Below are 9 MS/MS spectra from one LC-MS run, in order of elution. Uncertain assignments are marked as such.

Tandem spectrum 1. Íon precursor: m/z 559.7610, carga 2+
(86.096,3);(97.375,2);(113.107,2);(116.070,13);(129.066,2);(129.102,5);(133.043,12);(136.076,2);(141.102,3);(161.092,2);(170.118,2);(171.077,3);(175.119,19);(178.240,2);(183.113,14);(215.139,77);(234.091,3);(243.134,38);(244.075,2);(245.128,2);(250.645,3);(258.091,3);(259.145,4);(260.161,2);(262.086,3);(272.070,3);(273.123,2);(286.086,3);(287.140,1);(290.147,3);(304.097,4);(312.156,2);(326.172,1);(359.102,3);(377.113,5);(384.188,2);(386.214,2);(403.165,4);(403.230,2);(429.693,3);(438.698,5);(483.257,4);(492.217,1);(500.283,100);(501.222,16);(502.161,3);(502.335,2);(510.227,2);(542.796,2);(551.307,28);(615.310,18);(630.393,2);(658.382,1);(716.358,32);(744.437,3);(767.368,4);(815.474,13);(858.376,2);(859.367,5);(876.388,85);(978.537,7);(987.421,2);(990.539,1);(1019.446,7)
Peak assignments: 175.119: y1, 290.147: y2, 403.230: y3, 500.283: y4, 250.645: y4^2+, 615.310: y5, 716.358: y6, 876.388: y7, 438.698: y7^2+, 1019.446: y8, 510.227: y8^2+, 243.134: b2, 403.165: b3, 273.123: y2-17, 483.257: y4-17, 858.376: y7-18, 859.367: y7-17, 429.693: y7-18^2+, 501.222: y8-18^2+, 215.139: a2, 234.091: int. C[Carbamidomethyl]T-28, 244.075: int. C[Carbamidomethyl]T-18, 262.086: int. C[Carbamidomethyl]T, 286.086: int. E[Methyl]C[Carbamidomethyl]-18, 304.097: int. E[Methyl]C[Carbamidomethyl], 326.172: int. DPI, 359.102: int. C[Carbamidomethyl]TD-18, 377.113: int. C[Carbamidomethyl]TD, 86.096: Imm-L/I, 133.043: Imm-C(cam)
Candidate: VE[Methyl]C[Carbamidomethyl]TDPIDR 90%
Chemical formula: C45H75N13O18S
Precursor mass error: +0.1 ppm
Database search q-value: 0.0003
Observed mass: 1117.507 Da

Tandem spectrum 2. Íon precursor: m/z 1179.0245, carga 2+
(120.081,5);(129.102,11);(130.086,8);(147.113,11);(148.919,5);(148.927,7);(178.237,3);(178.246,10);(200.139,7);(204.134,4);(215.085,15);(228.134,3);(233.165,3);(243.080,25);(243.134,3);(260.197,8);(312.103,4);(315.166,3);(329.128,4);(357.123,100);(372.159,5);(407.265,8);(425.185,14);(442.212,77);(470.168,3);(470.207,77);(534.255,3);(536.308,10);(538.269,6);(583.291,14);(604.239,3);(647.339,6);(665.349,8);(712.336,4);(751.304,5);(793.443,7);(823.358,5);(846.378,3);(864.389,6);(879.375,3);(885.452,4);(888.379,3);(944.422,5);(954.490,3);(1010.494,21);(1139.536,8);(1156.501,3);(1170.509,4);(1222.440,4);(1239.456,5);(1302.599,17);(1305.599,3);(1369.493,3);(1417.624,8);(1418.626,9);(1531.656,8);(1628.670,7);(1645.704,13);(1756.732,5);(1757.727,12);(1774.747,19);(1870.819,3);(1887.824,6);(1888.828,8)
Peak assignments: 147.113: y1, 260.197: y2, 407.265: y3, 536.308: y4, 665.349: y5, 793.443: y6, 1010.494: y8, 1139.536: y9, 1302.599: y10, 1417.624: y11, 1531.656: y12, 1645.704: y13, 823.358: y13^2+, 1774.747: y14, 1887.824: y15, 944.422: y15^2+, 243.080: b2, 357.123: b3, 470.207: b4, 583.291: b5, 712.336: b6, 129.102: y1-18, 130.086: y1-17, 647.339: y5-18, 1628.670: y13-17, 1756.732: y14-18, 1757.727: y14-17, 879.375: y14-17^2+, 1870.819: y15-17, 215.085: a2, 329.128: a3, 442.212: a4, 1170.509: precursor-17^2+, 200.139: int. NI-28, 228.134: int. NI, 243.134: int. IE, 534.255: int. KEEF, 120.081: Imm-F, 1418.626: y11 isotope, 1888.828: y15 isotope
Candidate: C[Pyro-carbamidomethyl]VNIIENNDYEGC[Carbamidomethyl]KEEFLK 75%; or something else 25%
Observed mass: 2356.034 Da

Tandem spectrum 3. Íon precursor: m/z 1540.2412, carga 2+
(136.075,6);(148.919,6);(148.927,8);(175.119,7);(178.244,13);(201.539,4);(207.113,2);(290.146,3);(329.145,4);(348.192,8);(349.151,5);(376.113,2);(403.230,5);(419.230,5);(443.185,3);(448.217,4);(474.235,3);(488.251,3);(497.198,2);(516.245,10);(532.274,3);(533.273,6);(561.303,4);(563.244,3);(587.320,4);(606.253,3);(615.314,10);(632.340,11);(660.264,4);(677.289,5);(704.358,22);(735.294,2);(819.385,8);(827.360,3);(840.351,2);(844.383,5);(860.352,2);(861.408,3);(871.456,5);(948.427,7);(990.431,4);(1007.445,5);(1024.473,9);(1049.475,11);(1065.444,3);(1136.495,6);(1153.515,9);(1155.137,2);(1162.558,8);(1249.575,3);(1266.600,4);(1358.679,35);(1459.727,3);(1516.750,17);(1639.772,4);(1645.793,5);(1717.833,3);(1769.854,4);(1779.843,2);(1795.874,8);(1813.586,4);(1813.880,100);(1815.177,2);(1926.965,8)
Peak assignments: 175.119: y1, 290.146: y2, 403.230: y3, 532.274: y4, 704.358: y6, 819.385: y7, 948.427: y8, 1049.475: y9, 1162.558: y10, 1358.679: y12, 1459.727: y13, 1516.750: y14, 1645.793: y15, 1813.880: y17, 1926.965: y18, 348.192: b3, 419.230: b4, 533.273: b5, 632.340: b6, 861.408: b8, 1024.473: b9, 1153.515: b10, 1266.600: b11, 1795.874: y17-18, 516.245: b5-17, 615.314: b6-17, 844.383: b8-17, 1007.445: b9-17, 1136.495: b10-17, 1249.575: b11-17, 329.145: int. NVD, 349.151: int. YAN, 443.185: int. NVDN, 448.217: int. YANV, 136.075: Imm-Y
Candidate: ALYANVDNYEIPAEGTPVLTEDATEIDR 99%
Chemical formula: C134H207N33O50
Precursor mass error: +0.3 ppm
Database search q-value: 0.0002
From protein: Isoleucine--tRNA ligase (ileS, A0AAD1BKA8)
Position in protein: 841-868
Protein's organism: Prevotella intermedia
Observed mass: 3078.468 Da
Termini: one end was not made by the enzyme

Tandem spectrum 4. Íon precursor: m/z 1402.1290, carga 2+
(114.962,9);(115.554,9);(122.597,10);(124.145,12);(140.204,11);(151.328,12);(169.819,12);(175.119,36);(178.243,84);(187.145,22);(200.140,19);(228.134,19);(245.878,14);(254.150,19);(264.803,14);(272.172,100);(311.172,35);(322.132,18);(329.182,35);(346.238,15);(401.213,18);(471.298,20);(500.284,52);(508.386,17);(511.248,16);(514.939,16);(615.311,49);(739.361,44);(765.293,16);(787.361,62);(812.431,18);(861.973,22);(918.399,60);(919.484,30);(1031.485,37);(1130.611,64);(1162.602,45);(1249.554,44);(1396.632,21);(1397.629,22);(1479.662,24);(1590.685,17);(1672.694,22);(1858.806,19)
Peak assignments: 175.119: y1, 272.172: y2, 401.213: y3, 500.284: y4, 615.311: y5, 787.361: y7, 918.399: y8, 1031.485: y9, 1249.554: y11, 1396.632: y12, 1672.694: y14, 228.134: b2, 329.182: b3, 1479.662: y13-64, 311.172: b3-18, 739.361: b7-17, 200.140: a2, 1397.629: y12 isotope
Candidate: QVTIENASTADEM[Oxidation]FSMLMGDDVEPR at M+1 90%
Chemical formula: C115H184N30O45S3
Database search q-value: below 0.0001
From protein: DNA gyrase subunit B (gyrB, A0A1P8JI35)
Position in protein: 617-641
Protein's organism: Prevotella intermedia
Observed mass: 2802.243 Da (M+1 peak)

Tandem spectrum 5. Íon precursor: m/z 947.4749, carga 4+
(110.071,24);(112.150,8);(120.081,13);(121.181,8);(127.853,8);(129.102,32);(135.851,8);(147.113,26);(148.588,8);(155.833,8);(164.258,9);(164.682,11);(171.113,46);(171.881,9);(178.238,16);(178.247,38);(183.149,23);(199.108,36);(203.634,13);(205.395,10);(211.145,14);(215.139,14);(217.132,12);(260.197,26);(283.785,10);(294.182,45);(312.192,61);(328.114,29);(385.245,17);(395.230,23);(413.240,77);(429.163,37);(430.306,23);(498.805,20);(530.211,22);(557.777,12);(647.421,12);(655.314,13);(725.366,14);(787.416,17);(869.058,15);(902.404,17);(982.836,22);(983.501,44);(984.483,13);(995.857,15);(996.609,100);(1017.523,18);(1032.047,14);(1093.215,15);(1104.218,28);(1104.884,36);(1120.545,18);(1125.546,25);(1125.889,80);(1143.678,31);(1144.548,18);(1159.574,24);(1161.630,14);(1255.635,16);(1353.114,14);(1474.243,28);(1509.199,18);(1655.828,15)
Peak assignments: 147.113: y1, 260.197: y2, 430.306: y4, 996.609: y9, 498.805: y9^2+, 1143.678: y10, 1032.047: y17^2+, 982.836: y25^3+, 1125.546: y29^3+, 199.108: b2, 312.192: b3, 413.240: b4, 129.102: y1-18, 294.182: b3-18, 395.230: b4-18, 171.113: a2, 385.245: a4, 183.149: int. PI-28, 211.145: int. PI, 215.139: int. IT, 328.114: int. PDD, 429.163: int. TPDD, 110.071: Imm-H, 120.081: Imm-F, 1125.889: y29^3+ isotope
Candidate: TPITPDDTPDDIADKEHILE[Methyl]M[Oxidation]EHFPQVIEAVLK 10%; or TPITPDDTPDDIADKEHILEM[Oxidation]E[Methyl]HFPQVIEAVLK 10%; or something else 80%
Observed mass: 3785.870 Da

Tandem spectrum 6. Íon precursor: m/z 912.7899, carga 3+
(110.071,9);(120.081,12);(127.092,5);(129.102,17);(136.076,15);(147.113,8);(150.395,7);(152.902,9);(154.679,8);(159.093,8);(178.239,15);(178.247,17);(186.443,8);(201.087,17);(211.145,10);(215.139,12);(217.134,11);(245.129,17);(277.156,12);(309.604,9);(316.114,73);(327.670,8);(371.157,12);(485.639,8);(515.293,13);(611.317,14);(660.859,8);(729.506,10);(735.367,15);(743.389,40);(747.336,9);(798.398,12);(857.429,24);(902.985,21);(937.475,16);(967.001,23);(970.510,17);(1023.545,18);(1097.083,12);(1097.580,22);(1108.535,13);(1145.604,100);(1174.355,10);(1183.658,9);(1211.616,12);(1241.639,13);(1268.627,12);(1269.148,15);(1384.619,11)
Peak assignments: 515.293: y5, 743.389: y7, 857.429: y8, 970.510: y9, 967.001: y18^2+, 1023.545: y19^2+, 1097.083: y20^2+, 1145.604: y21^2+, 1268.627: y23^2+, 201.087: b2, 316.114: b3, 217.134: int. PF-28, 245.129: int. PF, 120.081: Imm-F, 1097.580: y20^2+ isotope
Candidate: AEDMPFLEDGRPVD[Dehydrated]LVLNPMGVPSR 15%; or AEDMPFLED[Dehydrated]GRPVDLVLNPMGVPSR 15%; or something else 70%
Observed mass: 2735.348 Da

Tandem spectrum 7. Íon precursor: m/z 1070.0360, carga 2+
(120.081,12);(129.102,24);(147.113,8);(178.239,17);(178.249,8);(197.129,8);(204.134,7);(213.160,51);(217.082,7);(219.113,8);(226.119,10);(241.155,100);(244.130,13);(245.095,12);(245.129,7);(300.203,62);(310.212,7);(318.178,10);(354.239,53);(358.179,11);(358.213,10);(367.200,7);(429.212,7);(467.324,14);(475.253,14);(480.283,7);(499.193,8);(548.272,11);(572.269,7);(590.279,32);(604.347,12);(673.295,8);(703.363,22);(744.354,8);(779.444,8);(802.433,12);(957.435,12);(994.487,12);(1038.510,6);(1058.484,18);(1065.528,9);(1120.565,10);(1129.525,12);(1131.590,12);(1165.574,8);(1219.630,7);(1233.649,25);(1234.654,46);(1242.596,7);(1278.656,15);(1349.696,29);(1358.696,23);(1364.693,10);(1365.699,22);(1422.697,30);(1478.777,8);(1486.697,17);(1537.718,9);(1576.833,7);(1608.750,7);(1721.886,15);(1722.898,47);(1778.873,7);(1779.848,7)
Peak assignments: nothing assigned
Candidate: unidentified
Observed mass: 2138.057 Da

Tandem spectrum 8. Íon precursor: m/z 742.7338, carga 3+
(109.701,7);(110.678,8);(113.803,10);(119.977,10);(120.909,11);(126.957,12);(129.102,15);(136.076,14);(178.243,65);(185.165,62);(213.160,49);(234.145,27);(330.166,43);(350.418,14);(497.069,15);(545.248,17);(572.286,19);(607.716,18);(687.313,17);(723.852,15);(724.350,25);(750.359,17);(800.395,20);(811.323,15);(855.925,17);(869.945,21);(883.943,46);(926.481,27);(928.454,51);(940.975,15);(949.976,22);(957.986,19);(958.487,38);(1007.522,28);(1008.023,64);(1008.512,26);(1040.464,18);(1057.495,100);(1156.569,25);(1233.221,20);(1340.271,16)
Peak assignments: 234.145: y2, 723.852: y13^2+, 957.986: y17^2+, 1007.522: y18^2+, 213.160: b2, 129.102: y1-18, 185.165: a2, 724.350: y13^2+ isotope, 958.487: y17^2+ isotope, 1008.023: y18^2+ isotope
Candidate: VIVNQIIPTEVGFFNGIISK and a calcium ion in place of two protons (+37.947 Da), position not fixed by the fragments 30%; or something else 70%
Observed mass: 2225.180 Da

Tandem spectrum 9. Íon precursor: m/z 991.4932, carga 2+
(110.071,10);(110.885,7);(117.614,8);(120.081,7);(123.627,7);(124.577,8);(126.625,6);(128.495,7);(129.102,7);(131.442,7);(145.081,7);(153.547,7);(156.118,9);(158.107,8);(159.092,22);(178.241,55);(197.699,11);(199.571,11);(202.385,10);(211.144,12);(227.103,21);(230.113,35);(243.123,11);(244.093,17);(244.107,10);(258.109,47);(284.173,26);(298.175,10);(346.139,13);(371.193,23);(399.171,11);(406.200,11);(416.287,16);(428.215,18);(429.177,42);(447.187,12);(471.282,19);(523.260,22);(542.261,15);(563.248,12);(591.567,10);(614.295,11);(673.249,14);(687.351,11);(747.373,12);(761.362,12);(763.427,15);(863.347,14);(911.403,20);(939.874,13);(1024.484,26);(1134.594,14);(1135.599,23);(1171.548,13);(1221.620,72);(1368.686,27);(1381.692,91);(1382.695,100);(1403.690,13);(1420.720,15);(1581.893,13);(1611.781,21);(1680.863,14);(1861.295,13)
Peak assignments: 416.287: y4, 1221.620: y11, 1368.686: y12, 1611.781: y14, 258.109: b2, 371.193: b3, 428.215: b4, 614.295: b5, 761.362: b6, 129.102: y1-18, 230.113: a2, 120.081: Imm-F, 159.092: Imm-W
Candidate: NE[Methyl]LGWFPETMFAEGIVK 40%; or something else 60%
Observed mass: 1980.972 Da

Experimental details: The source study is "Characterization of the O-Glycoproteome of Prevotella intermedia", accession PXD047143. Organism of origin: Prevotella intermedia ATCC 25611 = DSM 20706. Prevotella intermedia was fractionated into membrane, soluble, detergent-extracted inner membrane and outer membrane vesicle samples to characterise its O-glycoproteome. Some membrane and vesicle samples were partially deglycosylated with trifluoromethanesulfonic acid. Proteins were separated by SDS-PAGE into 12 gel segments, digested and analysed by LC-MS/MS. The sample: strain: ATCC 25611. For digestion, trypsin was used. Spectra were acquired by HCD fragmentation; the instrument was Orbitrap Fusion Lumos.